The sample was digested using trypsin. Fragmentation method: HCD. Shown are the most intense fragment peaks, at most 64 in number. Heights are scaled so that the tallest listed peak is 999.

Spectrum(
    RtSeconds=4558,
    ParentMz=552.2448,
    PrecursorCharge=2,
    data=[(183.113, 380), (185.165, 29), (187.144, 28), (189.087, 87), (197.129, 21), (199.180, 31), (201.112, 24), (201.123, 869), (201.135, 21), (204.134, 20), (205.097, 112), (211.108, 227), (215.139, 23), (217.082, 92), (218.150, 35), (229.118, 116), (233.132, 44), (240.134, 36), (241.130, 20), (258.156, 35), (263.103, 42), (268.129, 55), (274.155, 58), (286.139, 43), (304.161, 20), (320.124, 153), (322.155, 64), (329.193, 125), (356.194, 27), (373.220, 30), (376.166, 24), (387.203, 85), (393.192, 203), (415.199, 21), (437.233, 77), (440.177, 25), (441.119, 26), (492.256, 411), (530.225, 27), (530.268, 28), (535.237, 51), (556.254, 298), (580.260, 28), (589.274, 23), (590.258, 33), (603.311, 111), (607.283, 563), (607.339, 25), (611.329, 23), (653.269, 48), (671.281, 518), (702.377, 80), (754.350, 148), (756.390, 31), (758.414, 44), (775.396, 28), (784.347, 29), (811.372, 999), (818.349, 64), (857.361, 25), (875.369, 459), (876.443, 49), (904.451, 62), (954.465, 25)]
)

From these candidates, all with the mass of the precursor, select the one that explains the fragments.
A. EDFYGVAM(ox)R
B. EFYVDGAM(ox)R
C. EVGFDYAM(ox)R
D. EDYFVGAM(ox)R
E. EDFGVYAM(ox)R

Answer: C

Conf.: 99%
Marked peaks: 201.123 is a2, 205.097 is internal-GF, 211.108 is b2-H2O, 229.118 is b2, 258.156 is y2-CH4SO, 263.103 is internal-FD, 268.129 is b3-H2O, 286.139 is b3, 320.124 is internal-GFD, 322.155 is y2, 329.193 is y3-CH4SO, 376.166 is y3-NH3, 393.192 is y3, 415.199 is b4-H2O, 492.256 is y4-CH4SO, 530.225 is b5-H2O, 556.254 is y4, 607.283 is y5-CH4SO, 653.269 is y5-H2O, 671.281 is y5, 754.350 is y6-CH4SO, 811.372 is y7-CH4SO, 818.349 is y6, 857.361 is y7-H2O, 875.369 is y7